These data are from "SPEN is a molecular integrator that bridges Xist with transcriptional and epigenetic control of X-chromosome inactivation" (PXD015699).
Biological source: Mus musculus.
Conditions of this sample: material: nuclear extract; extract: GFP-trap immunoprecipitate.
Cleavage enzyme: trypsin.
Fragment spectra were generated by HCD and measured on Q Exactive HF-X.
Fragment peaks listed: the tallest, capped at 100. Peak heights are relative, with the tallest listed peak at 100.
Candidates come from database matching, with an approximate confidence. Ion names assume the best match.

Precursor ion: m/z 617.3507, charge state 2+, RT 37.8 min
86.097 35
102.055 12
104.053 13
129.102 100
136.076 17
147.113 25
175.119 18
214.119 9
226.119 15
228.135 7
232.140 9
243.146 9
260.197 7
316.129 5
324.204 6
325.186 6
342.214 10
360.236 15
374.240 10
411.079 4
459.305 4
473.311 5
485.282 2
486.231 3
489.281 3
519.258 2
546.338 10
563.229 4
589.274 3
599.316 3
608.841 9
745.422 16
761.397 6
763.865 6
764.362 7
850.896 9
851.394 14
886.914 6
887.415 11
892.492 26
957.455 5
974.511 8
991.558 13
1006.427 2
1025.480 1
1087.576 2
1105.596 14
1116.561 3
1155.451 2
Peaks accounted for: y1 +K (147.11), y2 +I (260.20), y3 +N (374.24), y4 +V (473.31), y7 +SGQ (745.42), y8 +F (892.49), y9 +V (991.56), y10 +N (1105.60), b2 +KN (243.15), b3 +V (342.21), b4 +F (489.28), b7 +SGQ (761.40), b9 +VN (974.51), y1-H2O (129.10), b2-NH3 (226.12), b3-H2O (324.20), b3-NH3 (325.19), precursor-NH3++ (608.84), int. NV (214.12), int. QV (228.14), immonium L/I (86.10)
Proposed peptide: KNVFSGQVNIK, confident, 99%
Chemical formula: C55H92N16O16; Theoretical neutral mass: 1232.6877 Da; Precursor error: -0.7 ppm; Matched intensity: 64%; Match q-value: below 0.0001; Measured neutral mass: 1232.687 Da; Order taken from the database: S5-Q7